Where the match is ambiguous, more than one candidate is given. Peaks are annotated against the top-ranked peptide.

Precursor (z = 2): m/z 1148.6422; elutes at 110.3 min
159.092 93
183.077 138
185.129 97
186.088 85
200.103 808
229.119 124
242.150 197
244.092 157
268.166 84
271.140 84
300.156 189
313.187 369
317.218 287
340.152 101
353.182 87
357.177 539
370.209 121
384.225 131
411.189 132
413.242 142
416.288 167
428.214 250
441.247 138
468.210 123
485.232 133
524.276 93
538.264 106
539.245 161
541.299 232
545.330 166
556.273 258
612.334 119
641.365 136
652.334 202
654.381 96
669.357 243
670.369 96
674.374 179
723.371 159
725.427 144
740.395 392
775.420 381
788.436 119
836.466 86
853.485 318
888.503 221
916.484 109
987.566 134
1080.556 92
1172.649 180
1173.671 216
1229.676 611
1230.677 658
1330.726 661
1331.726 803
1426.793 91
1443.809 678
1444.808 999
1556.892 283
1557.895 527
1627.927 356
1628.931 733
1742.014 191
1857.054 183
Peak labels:
- y3, 317.218
- y4, 416.288
- y5, 545.330
- y6, 674.374
- y7, 775.420
- y8, 888.503
- y9, 987.566
- y11, 1172.649
- y12, 1229.676
- y13, 1330.726
- y14, 1443.809
- y15, 1556.892
- y16, 1627.927
- b2, 200.103
- b3, 313.187
- b4, 441.247
- b5, 556.273
- b6, 669.357
- b7, 740.395
- b8, 853.485
- y14-NH3, 1426.793
- b2-NH3, 183.077
- b5-H2O, 538.264
- b5-NH3, 539.245
- b6-NH3, 652.334
- b7-NH3, 723.371
- a6, 641.365
- internal IA, 185.129
- internal GQ, 186.088
- internal DI, 229.119
- internal QL, 242.150
- internal QD, 244.092
- internal DIA, 300.156
- internal LQD, 357.177
- internal QLQ, 370.209
- internal DIAI, 413.242
- internal QDIA, 428.214
- internal QLQD, 485.232
- y12 13C, 1230.677
- y13 13C, 1331.726
- y14 13C, 1444.808
- y15 13C, 1557.895
Candidate: AQLQDIAILTGGQVITEEVGLK, 0.99
Molecular formula: C101H174N26O34; Matched intensity: 79%; Backbone bonds with an ion: 17 of 21; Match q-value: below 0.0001; Precursor neutral mass: 2295.270 Da; Residues whose order the peaks leave open: A1-Q2, G12-Q13, G20-K22

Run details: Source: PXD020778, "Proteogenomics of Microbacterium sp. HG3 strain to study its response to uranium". Taxonomy: Microbacterium sp. Sample conditions: strain: HG3. Proteins were subjected to digestion with trypsin. Instrument: Q Exactive HF.